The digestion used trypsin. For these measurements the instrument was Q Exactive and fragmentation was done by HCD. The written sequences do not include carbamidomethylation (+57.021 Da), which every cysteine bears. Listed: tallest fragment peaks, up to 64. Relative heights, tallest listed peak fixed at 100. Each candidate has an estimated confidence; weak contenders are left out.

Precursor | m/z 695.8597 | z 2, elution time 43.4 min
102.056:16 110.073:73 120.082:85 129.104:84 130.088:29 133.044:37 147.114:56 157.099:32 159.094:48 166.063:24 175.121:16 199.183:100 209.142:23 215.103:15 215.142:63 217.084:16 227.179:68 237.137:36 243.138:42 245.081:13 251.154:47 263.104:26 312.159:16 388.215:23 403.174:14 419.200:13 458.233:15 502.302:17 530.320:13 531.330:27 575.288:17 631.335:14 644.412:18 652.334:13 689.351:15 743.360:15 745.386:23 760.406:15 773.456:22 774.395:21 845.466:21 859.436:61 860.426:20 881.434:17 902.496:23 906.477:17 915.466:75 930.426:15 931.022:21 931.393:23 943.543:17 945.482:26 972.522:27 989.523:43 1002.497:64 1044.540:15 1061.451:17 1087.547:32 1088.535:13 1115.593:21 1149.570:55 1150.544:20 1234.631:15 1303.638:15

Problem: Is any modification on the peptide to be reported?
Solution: None to report.

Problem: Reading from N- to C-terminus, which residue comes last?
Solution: That is lysine (K).

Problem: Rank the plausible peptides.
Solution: GVFDINNEANGIK
Estimated confidence: 0.99

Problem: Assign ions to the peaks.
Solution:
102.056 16 imm(E)
110.073 73 n/a
120.082 85 imm(F)
129.104 84 a_2
130.088 29 y_1-NH3
133.044 37 n/a
147.114 56 y_1
157.099 32 b_2
159.094 48 n/a
166.063 24 n/a
175.121 16 n/a
199.183 100 n/a
209.142 23 n/a
215.103 15 n/a
215.142 63 n/a
217.084 16 n/a
227.179 68 n/a
237.137 36 n/a
243.138 42 n/a
245.081 13 n/a
251.154 47 n/a
263.104 26 n/a
312.159 16 n/a
388.215 23 n/a
403.174 14 n/a
419.200 13 b_4
458.233 15 n/a
502.302 17 y_5
530.320 13 n/a
531.330 27 n/a
575.288 17 n/a
631.335 14 n/a
644.412 18 n/a
652.334 13 n/a
689.351 15 n/a
743.360 15 n/a
745.386 23 y_7
760.406 15 n/a
773.456 22 n/a
774.395 21 n/a
845.466 21 n/a
859.436 61 y_8
860.426 20 n/a
881.434 17 n/a
902.496 23 n/a
906.477 17 n/a
915.466 75 n/a
930.426 15 n/a
931.022 21 n/a
931.393 23 n/a
943.543 17 n/a
945.482 26 n/a
972.522 27 y_9
989.523 43 n/a
1002.497 64 n/a
1044.540 15 n/a
1061.451 17 n/a
1087.547 32 y_10
1088.535 13 n/a
1115.593 21 n/a
1149.570 55 n/a
1150.544 20 n/a
1234.631 15 y_11
1303.638 15 n/a